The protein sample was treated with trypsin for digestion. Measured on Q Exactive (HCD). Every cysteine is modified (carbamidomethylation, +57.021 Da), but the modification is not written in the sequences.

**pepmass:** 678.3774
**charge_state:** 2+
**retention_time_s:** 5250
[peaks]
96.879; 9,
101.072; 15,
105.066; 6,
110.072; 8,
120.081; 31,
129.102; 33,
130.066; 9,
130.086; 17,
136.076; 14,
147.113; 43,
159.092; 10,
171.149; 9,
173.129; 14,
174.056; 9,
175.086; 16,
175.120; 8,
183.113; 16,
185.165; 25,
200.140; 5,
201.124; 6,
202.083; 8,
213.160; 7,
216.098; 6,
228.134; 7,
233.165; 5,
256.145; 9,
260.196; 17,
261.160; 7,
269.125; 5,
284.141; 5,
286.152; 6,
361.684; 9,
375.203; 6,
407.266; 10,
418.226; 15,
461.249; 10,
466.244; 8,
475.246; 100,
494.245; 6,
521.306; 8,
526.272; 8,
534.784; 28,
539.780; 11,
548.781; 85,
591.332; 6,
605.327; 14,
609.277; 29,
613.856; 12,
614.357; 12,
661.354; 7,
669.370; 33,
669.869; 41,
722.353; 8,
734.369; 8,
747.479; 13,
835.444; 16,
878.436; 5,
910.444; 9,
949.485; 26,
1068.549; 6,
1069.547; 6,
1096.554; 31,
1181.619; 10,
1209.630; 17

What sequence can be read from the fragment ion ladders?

A neutral mass of 1354.740 Da follows from the precursor at m/z 678.3774 with charge 2+.

From the C-terminus, the y series, with water plus one proton (19.018) as its origin:
y1 147.113: +128.095 = K
y2 260.196: +113.083 = L/I
y3 407.266: +147.070 = F
y4 521.306: +114.040 = N
y6 747.479: +226.173 = maybe L/I + L/I
Subtract the last y ion from the whole peptide (MH+): 608.27 = a gap of unknown composition

b ladder, read from the N-terminal end, beginning with a proton (1.007):
b2 286.152: +285.145 = a mass that would fit E + R, or V + W
b4 494.245: +208.093 = a mass that would fit A + H
b5 609.277: +115.032 = D
b6 722.353: +113.076 = L/I
b7 835.444: +113.091 = L/I
b8 949.485: +114.041 = N
b9 1096.554: +147.069 = F
b10 1209.630: +113.076 = L/I
Taking water and the last b ion from MH+ leaves 128.11 = K

So far the sequence reads [gap 285.145][gap 208.093]DLLNFLK, with masses in place of the unread parts. Mass does not tell L from I, so L stands for either.

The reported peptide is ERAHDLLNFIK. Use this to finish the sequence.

- ER: calculated 285.144, observed 285.145
- AH: calculated 208.096, observed 208.093
The peptide's calculated mass is 1354.736 Da.

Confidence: 99%
Annotated peaks: [(475.25, "b8(2+)"), (548.78, "b9(2+)"), (147.11, "y1"), (669.87, "precursor-NH3(2+)"), (129.10, "y1-H2O"), (669.37, "precursor-H2O(2+)"), (120.08, "immonium F"), (1096.55, "b9"), (609.28, "b5"), (949.49, "b8"), (130.09, "y1-NH3"), (260.20, "y2"), (1209.63, "b10"), (835.44, "b7"), (418.23, "b7(2+)"), (605.33, "b10(2+)"), (747.48, "y6"), (614.36, "y10(2+) isotope"), (613.86, "y10(2+)"), (539.78, "b9-H2O(2+)"), (407.27, "y3"), (361.68, "b6(2+)"), (521.31, "y4"), (466.24, "b8-H2O(2+)"), (722.35, "b6"), (110.07, "immonium H"), (228.13, "int LN"), (261.16, "int FI"), (494.25, "b4"), (375.20, "int LNF"), (286.15, "b2"), (269.13, "b2-NH3"), (233.17, "int FI-CO"), (200.14, "int LN-CO")]